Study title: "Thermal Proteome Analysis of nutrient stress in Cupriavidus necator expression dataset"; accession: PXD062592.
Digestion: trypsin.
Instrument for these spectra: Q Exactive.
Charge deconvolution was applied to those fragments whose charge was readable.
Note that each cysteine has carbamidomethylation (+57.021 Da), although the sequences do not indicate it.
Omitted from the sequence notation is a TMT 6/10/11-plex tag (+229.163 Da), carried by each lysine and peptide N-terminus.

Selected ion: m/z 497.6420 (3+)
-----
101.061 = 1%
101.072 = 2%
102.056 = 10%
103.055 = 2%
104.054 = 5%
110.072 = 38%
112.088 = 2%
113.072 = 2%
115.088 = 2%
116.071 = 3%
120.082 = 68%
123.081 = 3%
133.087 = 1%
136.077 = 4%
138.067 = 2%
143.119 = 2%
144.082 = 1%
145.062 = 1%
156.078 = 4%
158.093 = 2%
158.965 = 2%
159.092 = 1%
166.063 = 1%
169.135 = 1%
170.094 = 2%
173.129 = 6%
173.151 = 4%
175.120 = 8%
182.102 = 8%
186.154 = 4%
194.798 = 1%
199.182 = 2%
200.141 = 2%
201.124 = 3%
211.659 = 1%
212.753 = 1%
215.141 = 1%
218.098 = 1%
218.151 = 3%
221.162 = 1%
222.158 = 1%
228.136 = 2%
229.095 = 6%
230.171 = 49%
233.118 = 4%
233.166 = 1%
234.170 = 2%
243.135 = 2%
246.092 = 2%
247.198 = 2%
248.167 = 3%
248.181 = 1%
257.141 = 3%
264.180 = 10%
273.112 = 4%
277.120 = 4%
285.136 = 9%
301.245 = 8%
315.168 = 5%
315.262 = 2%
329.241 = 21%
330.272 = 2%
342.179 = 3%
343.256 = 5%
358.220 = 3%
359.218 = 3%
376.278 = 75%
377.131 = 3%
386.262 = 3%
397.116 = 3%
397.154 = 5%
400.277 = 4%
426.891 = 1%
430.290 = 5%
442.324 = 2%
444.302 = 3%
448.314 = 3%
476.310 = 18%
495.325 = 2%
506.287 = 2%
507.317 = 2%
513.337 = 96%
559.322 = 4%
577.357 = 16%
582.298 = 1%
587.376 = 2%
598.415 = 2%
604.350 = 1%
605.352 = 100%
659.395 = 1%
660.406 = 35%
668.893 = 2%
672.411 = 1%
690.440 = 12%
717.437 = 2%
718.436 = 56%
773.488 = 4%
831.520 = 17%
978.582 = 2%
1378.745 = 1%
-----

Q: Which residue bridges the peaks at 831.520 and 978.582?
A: Observed difference: 147.062. Matching residue: phenylalanine (F). Residue mass: 147.068.

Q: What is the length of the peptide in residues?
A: 8 residues long.

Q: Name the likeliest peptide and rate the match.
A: VFEIIFHK (prob. 99%)

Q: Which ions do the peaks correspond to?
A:
  102.056 imm(E)
  110.072 imm(H)
  120.082 imm(F)
  215.141 int. EI-CO
  230.171 whole tag
  243.135 int. EI
  257.141 int. FH-CO
  277.120 int. FE
  285.136 int. FH
  301.245 a1
  329.241 b1
  376.278 y1
  448.314 a2
  476.310 b2
  495.325 y2-H2O
  513.337 y2
  577.357 a3
  605.352 b3
  660.406 y3
  690.440 a4
  718.436 b4
  773.488 y4
  831.520 b5
  978.582 b6